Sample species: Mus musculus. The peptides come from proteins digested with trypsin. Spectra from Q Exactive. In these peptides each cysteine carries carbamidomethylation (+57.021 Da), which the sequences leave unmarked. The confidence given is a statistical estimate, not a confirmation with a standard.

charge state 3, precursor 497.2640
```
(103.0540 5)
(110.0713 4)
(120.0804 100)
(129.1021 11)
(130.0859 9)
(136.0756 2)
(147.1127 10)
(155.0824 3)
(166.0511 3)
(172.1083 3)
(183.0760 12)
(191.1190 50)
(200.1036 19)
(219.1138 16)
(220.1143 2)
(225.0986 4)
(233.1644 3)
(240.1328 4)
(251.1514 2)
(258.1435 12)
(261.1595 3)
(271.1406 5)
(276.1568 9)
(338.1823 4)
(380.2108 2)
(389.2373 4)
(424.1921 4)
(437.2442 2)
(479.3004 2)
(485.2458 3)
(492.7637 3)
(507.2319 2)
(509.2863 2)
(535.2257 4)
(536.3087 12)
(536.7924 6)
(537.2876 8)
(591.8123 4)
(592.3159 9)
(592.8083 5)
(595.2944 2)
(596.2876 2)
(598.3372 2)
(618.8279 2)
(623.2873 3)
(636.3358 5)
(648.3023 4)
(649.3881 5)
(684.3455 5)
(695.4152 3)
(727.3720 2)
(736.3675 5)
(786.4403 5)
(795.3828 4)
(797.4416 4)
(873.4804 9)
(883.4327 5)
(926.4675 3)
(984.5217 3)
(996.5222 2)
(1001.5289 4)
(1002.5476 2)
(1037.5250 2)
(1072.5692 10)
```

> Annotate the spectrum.
110.0713 [immonium H], 120.0804 [immonium F], 129.1021 [y1-H2O+], 130.0859 [y1-NH3+], 147.1127 [y1+], 172.1083 [int AQ-CO], 191.1190 [a2+], 200.1036 [int AQ], 219.1138 [b2+], 225.0986 [int SH], 233.1644 [int IF-CO], 251.1514 [int HI], 258.1435 [y2-H2O+], 261.1595 [int IF], 271.1406 [int AQA], 276.1568 [y2+], 338.1823 [int SHI], 389.2373 [y3+], 424.1921 [int AQSH], 437.2442 [y7++], 485.2458 [int SHIF], 492.7637 [y8-NH3++], 536.3087 [y4+], 536.7924 [y9++], 591.8123 [y10-H2O++], 592.3159 [y10-NH3++], 636.3358 [y11++], 649.3881 [y5+], 786.4403 [y6+], 873.4804 [y7+], 984.5217 [y8-NH3+], 1001.5289 [y8+], 1072.5692 [y9+]

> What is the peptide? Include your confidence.
AFAQAQSHIFIEK (0.99)

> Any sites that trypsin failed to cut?
None present.

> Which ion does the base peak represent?
m/z 120.0804 = immonium F; the immonium ion of phenylalanine.

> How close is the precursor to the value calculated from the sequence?
Since the calculated m/z is 497.2648, the error works out to -1.6 ppm.